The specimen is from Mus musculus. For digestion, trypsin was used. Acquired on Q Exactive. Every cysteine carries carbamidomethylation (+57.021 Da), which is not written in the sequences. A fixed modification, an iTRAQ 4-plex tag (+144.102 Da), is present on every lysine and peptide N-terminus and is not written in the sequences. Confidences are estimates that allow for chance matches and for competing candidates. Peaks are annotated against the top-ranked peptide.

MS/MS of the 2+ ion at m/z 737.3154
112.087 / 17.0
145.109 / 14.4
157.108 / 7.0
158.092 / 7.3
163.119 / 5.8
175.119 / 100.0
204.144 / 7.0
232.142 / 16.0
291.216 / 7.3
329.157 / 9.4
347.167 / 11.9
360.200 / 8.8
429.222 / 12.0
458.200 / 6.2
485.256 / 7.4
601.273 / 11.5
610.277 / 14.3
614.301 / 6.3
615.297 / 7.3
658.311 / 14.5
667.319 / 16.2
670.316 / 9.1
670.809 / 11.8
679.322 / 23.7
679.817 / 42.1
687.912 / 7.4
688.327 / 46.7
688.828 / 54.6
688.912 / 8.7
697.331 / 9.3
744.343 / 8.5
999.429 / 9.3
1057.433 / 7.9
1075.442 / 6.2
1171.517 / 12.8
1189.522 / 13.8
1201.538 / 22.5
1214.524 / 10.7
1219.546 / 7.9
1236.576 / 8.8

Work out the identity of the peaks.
{"Imm-R-NH3": 112.087, "intact tag": 145.109, "y1-H2O": 157.108, "y1-NH3": 158.092, "y1": 175.119, "a1": 204.144, "b1": 232.142, "y3-H2O": 329.157, "y3": 347.167, "b2": 360.200, "b3-H3PO4": 429.222, "ERGD internal": 458.200, "y4-H2O": 485.256, "b9-H3PO4 2+": 601.273, "y5-H2O": 614.301, "b4-H3PO4": 615.297, "prec-H3PO4 2+": 688.327, "prec-H3PO4 2+ isotope": 688.828, "b5-H3PO4": 744.343, "b9-H3PO4": 1201.538}

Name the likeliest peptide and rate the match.
SQS[Phospho]WEERGDR (0.99)

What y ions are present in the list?
y1 and y3.

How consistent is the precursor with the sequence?
Computed m/z 737.3156, giving -0.3 ppm error.